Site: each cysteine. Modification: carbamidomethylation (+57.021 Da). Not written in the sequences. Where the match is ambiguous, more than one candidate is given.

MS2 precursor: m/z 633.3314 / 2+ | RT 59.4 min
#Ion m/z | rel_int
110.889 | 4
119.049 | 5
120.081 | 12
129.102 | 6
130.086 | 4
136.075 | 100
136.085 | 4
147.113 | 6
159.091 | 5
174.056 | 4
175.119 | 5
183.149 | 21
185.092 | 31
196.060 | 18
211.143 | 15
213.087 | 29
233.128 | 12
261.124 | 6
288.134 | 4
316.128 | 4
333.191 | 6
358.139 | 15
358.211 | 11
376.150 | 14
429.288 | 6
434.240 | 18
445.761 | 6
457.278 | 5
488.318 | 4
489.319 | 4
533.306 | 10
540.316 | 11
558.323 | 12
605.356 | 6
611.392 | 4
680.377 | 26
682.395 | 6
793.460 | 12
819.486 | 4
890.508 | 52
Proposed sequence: DPYPLFVTWK
Estimated confidence: 99%
Molecular formula: C64H88N12O15
Calculated mass: 1264.6492 Da
Precursor mass error: -0.8 ppm
Intensity explained: 81%
Cleavages seen: 8 of 9
Protein's organism: Homo sapiens
Stretches of unproven order: D1-P2
What each peak is:
  147.113 y1
  333.191 y2
  434.240 y3
  533.306 y4
  680.377 y5
  793.460 y6
  890.508 y7
  445.761 y7^2
  213.087 b2
  376.150 b3
  129.102 y1-H2O
  130.086 y1-NH3
  358.139 b3-H2O
  185.092 a2
  183.149 internal PL-CO
  211.143 internal PL
  233.128 internal PY-CO
  261.124 internal PY
  288.134 internal TW
  358.211 internal PLF
  457.278 internal PLFV
  120.081 F immonium
  136.075 Y immonium
  159.091 W immonium

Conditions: The specimen is from Homo sapiens. For these spectra the fragmentation method was HCD.